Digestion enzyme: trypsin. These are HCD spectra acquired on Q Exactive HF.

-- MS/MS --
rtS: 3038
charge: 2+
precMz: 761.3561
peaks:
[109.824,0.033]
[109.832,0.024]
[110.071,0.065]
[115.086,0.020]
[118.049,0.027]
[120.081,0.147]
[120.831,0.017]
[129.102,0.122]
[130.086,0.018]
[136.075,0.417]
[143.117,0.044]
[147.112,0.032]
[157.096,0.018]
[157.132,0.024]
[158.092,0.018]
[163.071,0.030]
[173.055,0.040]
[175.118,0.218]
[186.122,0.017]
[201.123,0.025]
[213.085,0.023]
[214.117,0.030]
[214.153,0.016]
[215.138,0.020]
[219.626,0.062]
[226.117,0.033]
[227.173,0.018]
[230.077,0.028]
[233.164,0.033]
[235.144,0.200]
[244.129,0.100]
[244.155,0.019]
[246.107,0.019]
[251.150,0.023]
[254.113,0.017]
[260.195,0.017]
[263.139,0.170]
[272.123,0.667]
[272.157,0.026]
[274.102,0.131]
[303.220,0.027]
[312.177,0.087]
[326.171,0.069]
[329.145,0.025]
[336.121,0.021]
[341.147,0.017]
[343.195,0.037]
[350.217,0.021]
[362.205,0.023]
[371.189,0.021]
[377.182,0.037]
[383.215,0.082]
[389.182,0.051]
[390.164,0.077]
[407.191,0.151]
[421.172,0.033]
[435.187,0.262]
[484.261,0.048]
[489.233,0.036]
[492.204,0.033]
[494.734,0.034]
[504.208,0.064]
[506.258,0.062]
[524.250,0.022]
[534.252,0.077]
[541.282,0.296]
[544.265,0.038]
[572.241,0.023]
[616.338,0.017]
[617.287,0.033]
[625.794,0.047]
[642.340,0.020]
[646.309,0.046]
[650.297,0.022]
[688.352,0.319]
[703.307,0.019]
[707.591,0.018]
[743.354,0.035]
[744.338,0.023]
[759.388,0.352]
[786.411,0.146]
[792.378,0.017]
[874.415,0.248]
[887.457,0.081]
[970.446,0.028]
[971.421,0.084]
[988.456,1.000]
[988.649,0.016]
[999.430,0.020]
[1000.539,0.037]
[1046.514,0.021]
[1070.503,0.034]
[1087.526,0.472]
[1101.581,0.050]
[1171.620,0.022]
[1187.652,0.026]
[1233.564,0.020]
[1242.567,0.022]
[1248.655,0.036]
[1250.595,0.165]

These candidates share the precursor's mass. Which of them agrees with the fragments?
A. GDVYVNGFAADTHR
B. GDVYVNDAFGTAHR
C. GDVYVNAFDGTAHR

Option B. How many b and y ions match? 13 for A, 18 for B and 16 for C.

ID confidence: very strong
Interpreted peaks:
m/z 110.071: Imm-H
m/z 120.081: Imm-F
m/z 136.075: Imm-Y
m/z 158.092: y1-NH3
m/z 173.055: b2
m/z 175.118: y1
m/z 186.122: int VN-CO
m/z 214.117: int VN
m/z 230.077: int ND
m/z 235.144: int VY-CO
m/z 244.129: a3
m/z 254.113: b3-H2O
m/z 263.139: int VY
m/z 272.123: b3
m/z 312.177: y2
m/z 329.145: int VND
m/z 362.205: int VYV
m/z 371.189: y7-H2O 2+
m/z 377.182: int YVN
m/z 383.215: y3
m/z 407.191: a4
m/z 435.187: b4
m/z 484.261: y4
m/z 492.204: int YVND
m/z 494.734: y9 2+
m/z 506.258: a5
m/z 534.252: b5
m/z 541.282: y5
m/z 544.265: y10 2+
m/z 617.287: y11-NH3 2+
m/z 625.794: y11 2+
m/z 688.352: y6
m/z 759.388: y7
m/z 874.415: y8
m/z 970.446: y9-H2O
m/z 971.421: y9-NH3
m/z 988.456: y9
m/z 1070.503: y10-NH3
m/z 1087.526: y10
m/z 1233.564: y11-NH3
m/z 1250.595: y11